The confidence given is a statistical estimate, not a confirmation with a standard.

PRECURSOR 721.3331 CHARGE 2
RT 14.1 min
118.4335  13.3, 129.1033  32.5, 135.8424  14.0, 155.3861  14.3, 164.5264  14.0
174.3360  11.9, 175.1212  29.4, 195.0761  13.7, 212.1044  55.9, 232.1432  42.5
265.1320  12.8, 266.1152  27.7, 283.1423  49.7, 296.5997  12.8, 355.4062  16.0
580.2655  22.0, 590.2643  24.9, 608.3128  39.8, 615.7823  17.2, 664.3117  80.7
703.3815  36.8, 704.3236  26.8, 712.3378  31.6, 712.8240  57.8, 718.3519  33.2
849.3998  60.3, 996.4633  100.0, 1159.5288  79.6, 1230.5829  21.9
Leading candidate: NPAYFMKDQDGR
Estimated confidence: very strong
Close rivals: none close
Modifications: none; Chemical formula: C62H92N18O20S; Mass error: +4.2 ppm; Matched intensity: 77%; Cleavages seen: 9 of 11; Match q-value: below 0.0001; Source protein: Periplasmic dipeptide transport protein (DEACI_3319, A0A8S0X6L4); Taxon: Acididesulfobacillus acetoxydans; Observed mass: 1440.652 Da; Order not fixed by the main ion series: D8-D10
Fragment annotation: y1+ at 175.1212, b2-NH3+ at 195.0761, b2+ at 212.1044, y2+ at 232.1432, b3-H2O+ at 265.1320, b3-NH3+ at 266.1152, b3+ at 283.1423, y9++ at 580.2655, y5+ at 590.2643, y10++ at 615.7823, y11++ at 664.3117, prec-H2O++ at 712.3378, prec-NH3++ at 712.8240, y6+ at 718.3519, y7+ at 849.3998, y8+ at 996.4633, y9+ at 1159.5288, y10+ at 1230.5829

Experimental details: Species sampled: Acididesulfobacillus acetoxydans. Conditions of this sample: strain: DSM 29876; material: cells; medium: anoxic basal medium with glycerol and yeast extract; time: mid-exponential phase; treatment: nitrate as electron acceptor (20 mM nitrate). Cleaved with trypsin. Acquisition details: instrument Orbitrap Exploris 480, fragmentation HCD.